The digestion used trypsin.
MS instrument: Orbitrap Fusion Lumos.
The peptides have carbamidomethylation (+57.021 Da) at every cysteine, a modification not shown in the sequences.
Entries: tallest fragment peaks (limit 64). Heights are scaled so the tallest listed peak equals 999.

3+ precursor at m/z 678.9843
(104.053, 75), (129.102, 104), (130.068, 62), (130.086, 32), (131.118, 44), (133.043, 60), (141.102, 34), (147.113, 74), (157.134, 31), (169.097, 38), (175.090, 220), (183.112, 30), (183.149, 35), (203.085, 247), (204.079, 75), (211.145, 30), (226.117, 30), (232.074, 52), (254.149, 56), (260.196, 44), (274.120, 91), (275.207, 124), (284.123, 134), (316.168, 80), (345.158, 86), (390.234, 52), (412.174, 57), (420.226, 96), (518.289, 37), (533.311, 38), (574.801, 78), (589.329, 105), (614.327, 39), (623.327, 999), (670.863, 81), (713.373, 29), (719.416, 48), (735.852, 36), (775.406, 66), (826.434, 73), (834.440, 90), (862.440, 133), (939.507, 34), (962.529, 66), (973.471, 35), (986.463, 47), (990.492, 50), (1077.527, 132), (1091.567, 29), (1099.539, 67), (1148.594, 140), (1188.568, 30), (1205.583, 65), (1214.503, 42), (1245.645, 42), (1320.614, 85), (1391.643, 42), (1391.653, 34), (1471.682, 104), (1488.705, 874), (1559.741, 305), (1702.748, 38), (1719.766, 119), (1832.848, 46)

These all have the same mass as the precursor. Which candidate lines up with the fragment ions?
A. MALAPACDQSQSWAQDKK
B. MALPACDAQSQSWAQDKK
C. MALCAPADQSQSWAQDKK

Candidate C. Series b and y, matched ions: 15 for A, 15 for B and 18 for C.

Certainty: 0.99
Fragment assignments: 1488.705 y13 | 1559.741 y14 | 203.085 b2 | 175.090 a2 | 284.123 internal PAD | 862.440 y7 | 1077.527 y9 | 275.207 y2 | 1719.766 y15 | 589.329 y5 | 1471.682 y13-NH3 | 129.102 y1-H2O | 274.120 internal LC | 345.158 internal ALC | 1320.614 y11 | 316.168 b3 | 104.053 imm M | 204.079 internal CA-CO | 147.113 y1 | 775.406 y6 | 1205.583 y10 | 133.043 imm C(cam) | 390.234 y3 | 232.074 internal CA | 990.492 y8 | 1832.848 y16 | 169.097 internal AP | 1702.748 y15-NH3 | 518.289 y4 | 735.852 y13-H2O^2 | 973.471 y8-NH3 | 1391.653 y12 | 141.102 internal AP-CO | 130.086 y1-NH3 | 1188.568 y10-NH3
Looks chimeric with: IPGEKDSVICLK (2+, m/z 679.87): 211.145 b2 | 260.196 y2 | 420.226 y3 | 533.311 y4 | 826.434 b8 | 834.440 y7 | 939.507 b9 | 962.529 y8 | 1091.567 y9 | 1099.539 b10 | 1148.594 y10 | 1245.645 y11